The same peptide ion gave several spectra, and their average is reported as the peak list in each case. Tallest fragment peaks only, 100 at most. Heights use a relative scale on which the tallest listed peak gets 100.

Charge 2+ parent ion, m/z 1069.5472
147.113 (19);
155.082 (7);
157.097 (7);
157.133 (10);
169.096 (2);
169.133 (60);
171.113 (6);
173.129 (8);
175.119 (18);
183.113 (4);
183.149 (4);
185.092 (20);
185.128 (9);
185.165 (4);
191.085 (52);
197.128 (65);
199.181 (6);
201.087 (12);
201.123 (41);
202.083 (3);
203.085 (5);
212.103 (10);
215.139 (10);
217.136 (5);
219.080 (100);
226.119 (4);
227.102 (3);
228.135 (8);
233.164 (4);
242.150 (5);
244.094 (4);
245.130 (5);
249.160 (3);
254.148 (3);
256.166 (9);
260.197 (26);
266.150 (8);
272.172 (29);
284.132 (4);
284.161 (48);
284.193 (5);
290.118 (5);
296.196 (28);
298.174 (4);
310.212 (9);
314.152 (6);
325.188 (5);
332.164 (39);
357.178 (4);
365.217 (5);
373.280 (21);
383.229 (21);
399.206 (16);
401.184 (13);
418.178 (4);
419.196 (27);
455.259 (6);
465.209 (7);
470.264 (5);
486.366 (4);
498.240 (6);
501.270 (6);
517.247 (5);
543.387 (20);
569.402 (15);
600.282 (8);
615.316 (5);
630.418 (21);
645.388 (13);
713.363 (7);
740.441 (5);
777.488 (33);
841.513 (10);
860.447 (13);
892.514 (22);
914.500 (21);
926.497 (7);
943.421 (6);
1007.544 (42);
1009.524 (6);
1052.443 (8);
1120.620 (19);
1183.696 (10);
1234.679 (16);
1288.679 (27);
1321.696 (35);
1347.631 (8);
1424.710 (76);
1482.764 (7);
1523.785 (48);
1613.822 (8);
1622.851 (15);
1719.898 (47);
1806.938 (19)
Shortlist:
1. SMISPVVCSNIDDFSGLIIK [almost certain]
Modifications: none
Molecular formula: C94H156N22O30S2
Intensity explained: 75%
Protein's organism: Escherichia coli
Order not fixed by the main ion series: S1-M2
Ion assignments:
147.113 y1
260.197 y2
373.280 y3
486.366 y4
543.387 y5
630.418 y6
777.488 y7
892.514 y8
1007.544 y9
1120.620 y10
1234.679 y11
1321.696 y12
1424.710 y13
1523.785 y14
1622.851 y15
1719.898 y16
860.447 y16(2+)
1806.938 y17
219.080 b2
332.164 b3
419.196 b4
615.316 b6
314.152 b3-H2O
401.184 b4-H2O
498.240 b5-H2O
191.085 a2
157.097 int(SP-CO)
169.133 int(PV-CO)
171.113 int(GL)
173.129 int(IS-CO)
183.113 int(IS-H2O)
185.092 int(SP)
197.128 int(PV)
201.123 int(IS)
202.083 int(SN)
203.085 int(VC)
217.136 int(MI-CO)
228.135 int(NI)
245.130 int(MI)
266.150 int(SPV-H2O)
284.161 int(SPV)
284.193 int(GLI)
290.118 int(VCS)
296.196 int(PVV)
298.174 int(ISP)
383.229 int(SPVV)
399.206 int(PVVC)
418.178 int(CSNI)
600.282 int(PVVCSN)

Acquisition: This one is from Escherichia coli. MS/MS fragmentation: HCD.